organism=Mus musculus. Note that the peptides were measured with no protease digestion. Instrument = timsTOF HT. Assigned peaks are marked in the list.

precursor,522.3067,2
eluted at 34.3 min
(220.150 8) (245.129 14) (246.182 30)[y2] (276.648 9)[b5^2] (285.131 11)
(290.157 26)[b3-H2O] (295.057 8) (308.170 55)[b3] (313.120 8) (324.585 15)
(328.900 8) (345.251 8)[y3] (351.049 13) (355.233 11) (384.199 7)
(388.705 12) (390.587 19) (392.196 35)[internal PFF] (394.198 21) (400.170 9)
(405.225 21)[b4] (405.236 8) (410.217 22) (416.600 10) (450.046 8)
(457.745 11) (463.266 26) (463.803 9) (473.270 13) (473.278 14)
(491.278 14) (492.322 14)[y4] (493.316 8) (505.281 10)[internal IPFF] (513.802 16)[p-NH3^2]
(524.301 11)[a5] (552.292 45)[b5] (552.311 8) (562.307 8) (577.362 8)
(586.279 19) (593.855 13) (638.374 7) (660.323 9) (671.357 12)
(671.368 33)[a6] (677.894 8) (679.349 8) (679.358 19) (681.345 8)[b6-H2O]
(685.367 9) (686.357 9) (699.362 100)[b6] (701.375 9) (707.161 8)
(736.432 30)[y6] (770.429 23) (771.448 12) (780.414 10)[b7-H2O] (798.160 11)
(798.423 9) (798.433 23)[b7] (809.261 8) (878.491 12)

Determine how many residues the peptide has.
9 residues.

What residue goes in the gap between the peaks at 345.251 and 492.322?
That is a gap of 147.071, so it matches phenylalanine (F) (residue mass 147.068).

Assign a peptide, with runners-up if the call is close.
1. HGIPFFVKV 0.99